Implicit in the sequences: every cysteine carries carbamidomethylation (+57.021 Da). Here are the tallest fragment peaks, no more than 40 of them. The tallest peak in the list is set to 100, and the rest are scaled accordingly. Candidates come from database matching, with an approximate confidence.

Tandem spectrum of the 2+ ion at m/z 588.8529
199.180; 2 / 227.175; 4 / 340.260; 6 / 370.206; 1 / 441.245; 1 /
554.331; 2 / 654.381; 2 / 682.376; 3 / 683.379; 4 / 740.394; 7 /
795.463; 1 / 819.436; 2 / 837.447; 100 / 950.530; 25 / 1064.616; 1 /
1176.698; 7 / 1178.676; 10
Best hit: LLLPGELAK(+86.04)H (strong)
Share of listed intensity explained: 92%; Backbone bonds with an ion: 7 of 9; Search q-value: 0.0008; Measured neutral mass: 1175.691 Da; Order taken from the database: K9-H10
Assigned peaks:
199.180; 2 (a(2)) / 227.175; 4 (b(2)) / 340.260; 6 (b(3)) / 370.206; 1 (y(2)) / 441.245; 1 (y(3)) /
554.331; 2 (y(4)) / 654.381; 2 (?) / 682.376; 3 (internal PGELAK(+86.04)) / 683.379; 4 (y(5)) / 740.394; 7 (y(6)) /
795.463; 1 (?) / 819.436; 2 (y(7)-H2O) / 837.447; 100 (y(7)) / 950.530; 25 (y(8)) / 1064.616; 1 (?) /
1176.698; 7 (precursor) / 1178.676; 10 (?)

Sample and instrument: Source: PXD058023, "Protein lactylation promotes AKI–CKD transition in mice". organism=Mus musculus. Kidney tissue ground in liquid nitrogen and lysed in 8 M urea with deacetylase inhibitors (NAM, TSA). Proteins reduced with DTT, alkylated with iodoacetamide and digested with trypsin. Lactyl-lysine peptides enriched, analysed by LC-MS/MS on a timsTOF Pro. Sample conditions: material: kidney. Proteolysis was carried out with trypsin. Instrument = timsTOF Pro. Peaks come from MaxQuant's processed lists, in which most multiply charged fragments are given as 1+.